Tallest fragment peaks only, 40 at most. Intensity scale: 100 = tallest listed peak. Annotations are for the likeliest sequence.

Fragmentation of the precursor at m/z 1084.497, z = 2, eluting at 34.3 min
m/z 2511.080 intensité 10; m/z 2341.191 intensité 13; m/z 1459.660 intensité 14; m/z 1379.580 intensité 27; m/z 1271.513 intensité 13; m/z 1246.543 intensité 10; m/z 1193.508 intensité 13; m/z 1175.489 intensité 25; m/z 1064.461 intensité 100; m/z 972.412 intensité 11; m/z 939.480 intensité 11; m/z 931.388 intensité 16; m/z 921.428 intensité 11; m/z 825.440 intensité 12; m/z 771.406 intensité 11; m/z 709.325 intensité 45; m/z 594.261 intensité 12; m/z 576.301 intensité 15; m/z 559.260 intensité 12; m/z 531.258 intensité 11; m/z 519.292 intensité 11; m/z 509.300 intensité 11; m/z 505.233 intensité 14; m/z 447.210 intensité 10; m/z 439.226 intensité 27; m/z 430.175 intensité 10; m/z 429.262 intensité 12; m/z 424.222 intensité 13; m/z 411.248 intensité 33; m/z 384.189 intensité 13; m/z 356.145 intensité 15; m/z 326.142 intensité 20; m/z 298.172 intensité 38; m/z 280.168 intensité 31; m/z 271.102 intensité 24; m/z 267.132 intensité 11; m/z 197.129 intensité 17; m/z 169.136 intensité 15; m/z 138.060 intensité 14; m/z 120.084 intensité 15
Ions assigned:
ion	m/z
y2	271.102
y3	384.189
y6	709.325
y9	1064.461
y10	1193.508
y11	1379.580
b13	1459.660
y5-H2O	594.261
y10-H2O	1175.489
b5-H2O	424.222
b8-H2O	771.406
internal-PNN	326.142
internal-EPE	356.145
internal-PNNI	439.226
Possible peptides:
- GSPVTLSFWEPEEPNNIHD - 90%
Theoretical neutral mass: 2166.9858 Da
Bond coverage: 6 of 18
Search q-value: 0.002
Protein: C-type lectin domain family 17, member A (CLEC17A, Q6ZS10)
Organism: Homo sapiens
Precursor neutral mass: 2166.979 Da

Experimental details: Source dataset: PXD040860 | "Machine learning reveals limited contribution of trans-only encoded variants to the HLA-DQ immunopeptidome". The origin of the sample is Homo sapiens. Sample conditions: run type: fraction series; strain: IHW09084; material: HLA-homozygous B lymphoblastoid cells; medium: RPMI with 15% fetal bovine serum and sodium pyruvate; extract: HLA-DQ-bound peptides (SPVL3 antibody affinity eluate); fraction: RP-HPLC fraction 24. Take into account that no protease digestion was applied to these peptides. These spectra were measured on TripleTOF 5600.